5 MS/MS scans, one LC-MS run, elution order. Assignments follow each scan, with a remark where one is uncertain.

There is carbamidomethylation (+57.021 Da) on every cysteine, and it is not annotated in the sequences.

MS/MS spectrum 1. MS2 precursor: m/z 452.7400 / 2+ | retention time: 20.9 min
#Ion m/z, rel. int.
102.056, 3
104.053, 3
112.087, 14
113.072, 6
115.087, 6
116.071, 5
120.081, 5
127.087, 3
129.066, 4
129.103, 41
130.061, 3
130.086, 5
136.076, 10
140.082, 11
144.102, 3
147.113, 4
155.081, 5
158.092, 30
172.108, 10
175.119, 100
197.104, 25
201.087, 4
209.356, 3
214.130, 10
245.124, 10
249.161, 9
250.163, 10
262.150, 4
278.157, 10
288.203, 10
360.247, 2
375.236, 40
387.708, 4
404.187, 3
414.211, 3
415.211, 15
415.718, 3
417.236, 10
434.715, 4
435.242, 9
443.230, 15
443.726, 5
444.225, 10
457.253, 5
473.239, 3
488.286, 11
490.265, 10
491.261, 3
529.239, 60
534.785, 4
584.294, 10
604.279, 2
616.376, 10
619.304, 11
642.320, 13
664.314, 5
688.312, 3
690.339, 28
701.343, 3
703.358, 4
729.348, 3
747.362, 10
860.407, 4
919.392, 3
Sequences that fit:
1) GRAEDLSR at M+1 [probable]
Measured neutral mass: 903.465 Da (M+1 peak)
Fragment annotation:
m/z 102.06: Imm-E
m/z 112.09: Imm-R-NH3
m/z 158.09: y1-NH3
m/z 175.12: y1
m/z 197.10: b2-NH3
m/z 201.09: internal AE
m/z 214.13: b2
m/z 245.12: y2-NH3
m/z 262.15: y2
m/z 375.24: y3
m/z 414.21: b4
m/z 415.21: y7-NH3++
m/z 443.23: precursor-H2O++
m/z 443.73: precursor-NH3++
m/z 444.23: precursor-NH3++ isotope
m/z 473.24: y4-NH3
m/z 490.27: y4
m/z 529.24: b5
m/z 619.30: y5
m/z 642.32: b6
m/z 690.34: y6
m/z 729.35: b7

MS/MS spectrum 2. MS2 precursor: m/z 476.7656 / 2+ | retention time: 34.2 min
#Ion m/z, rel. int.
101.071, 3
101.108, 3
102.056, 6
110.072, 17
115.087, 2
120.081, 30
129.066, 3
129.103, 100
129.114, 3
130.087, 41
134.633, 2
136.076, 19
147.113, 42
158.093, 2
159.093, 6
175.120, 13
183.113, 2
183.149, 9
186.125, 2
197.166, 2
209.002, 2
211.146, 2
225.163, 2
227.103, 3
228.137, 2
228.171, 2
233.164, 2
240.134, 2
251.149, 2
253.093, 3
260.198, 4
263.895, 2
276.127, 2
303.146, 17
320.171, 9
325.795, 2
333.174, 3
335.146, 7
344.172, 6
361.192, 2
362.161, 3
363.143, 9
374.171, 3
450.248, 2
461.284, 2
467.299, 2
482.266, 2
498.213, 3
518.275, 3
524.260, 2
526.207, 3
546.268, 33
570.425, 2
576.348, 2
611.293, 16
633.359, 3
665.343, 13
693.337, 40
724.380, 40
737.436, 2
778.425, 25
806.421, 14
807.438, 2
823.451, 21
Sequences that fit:
1) YRPEFLK [uncertain]
Measured neutral mass: 951.517 Da
Fragment annotation:
m/z 101.11: Imm-K
m/z 102.06: Imm-E
m/z 120.08: Imm-F
m/z 129.10: y1-H2O
m/z 129.11: Imm-R
m/z 130.09: y1-NH3
m/z 136.08: Imm-Y
m/z 147.11: y1
m/z 227.10: internal PE
m/z 260.20: y2
m/z 303.15: b2-NH3
m/z 320.17: b2
m/z 374.17: internal PEF
m/z 518.28: a4
m/z 546.27: b4
m/z 633.36: y5
m/z 665.34: a5
m/z 693.34: b5
m/z 778.43: a6
m/z 806.42: b6

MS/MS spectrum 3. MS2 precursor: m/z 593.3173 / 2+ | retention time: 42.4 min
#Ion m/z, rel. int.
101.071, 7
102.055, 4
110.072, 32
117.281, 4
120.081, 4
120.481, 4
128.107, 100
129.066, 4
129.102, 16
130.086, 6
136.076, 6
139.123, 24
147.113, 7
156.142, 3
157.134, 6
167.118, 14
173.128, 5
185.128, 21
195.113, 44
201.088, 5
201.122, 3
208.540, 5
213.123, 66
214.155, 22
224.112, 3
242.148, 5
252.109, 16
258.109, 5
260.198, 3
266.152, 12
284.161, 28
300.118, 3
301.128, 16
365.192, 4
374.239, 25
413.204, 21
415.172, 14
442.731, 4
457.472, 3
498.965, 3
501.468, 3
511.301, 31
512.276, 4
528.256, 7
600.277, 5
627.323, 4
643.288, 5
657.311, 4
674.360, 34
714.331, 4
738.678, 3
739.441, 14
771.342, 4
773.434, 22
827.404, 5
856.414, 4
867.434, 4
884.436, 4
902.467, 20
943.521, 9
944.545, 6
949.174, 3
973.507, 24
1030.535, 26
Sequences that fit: no reliable match
Measured neutral mass: 1184.620 Da

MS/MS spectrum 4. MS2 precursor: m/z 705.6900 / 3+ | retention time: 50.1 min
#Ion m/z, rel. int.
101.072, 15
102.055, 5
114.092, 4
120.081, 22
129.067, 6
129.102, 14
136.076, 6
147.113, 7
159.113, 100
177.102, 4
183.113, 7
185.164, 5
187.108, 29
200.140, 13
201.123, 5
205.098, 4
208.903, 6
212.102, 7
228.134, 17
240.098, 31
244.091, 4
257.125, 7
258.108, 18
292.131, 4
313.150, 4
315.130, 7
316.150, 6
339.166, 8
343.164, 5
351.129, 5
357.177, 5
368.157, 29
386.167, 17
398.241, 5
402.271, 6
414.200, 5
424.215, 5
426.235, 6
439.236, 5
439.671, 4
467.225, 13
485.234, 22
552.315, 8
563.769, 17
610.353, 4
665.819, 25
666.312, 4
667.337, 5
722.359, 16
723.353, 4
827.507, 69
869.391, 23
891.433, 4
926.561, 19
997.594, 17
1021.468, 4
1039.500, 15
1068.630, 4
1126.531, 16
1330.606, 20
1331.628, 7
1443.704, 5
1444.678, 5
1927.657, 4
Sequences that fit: no confident match
Measured neutral mass: 2114.048 Da

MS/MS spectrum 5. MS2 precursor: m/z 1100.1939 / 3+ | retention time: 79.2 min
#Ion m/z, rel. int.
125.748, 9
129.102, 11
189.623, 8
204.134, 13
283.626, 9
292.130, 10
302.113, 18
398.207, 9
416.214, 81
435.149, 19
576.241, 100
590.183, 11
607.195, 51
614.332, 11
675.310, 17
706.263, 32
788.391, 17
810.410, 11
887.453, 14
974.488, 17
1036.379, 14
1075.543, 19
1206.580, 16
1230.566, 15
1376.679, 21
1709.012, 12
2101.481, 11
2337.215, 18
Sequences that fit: no peptide assigned
Measured neutral mass: 3297.560 Da

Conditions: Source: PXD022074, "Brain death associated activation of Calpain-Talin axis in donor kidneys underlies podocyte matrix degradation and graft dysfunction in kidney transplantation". Material from Homo sapiens was analysed. Conditions of this sample: run type: fraction series; material: kidney cortex biopsy, pooled; fraction: gel slice 14. Cleavage enzyme: trypsin. The spectra were recorded on Q Exactive HF.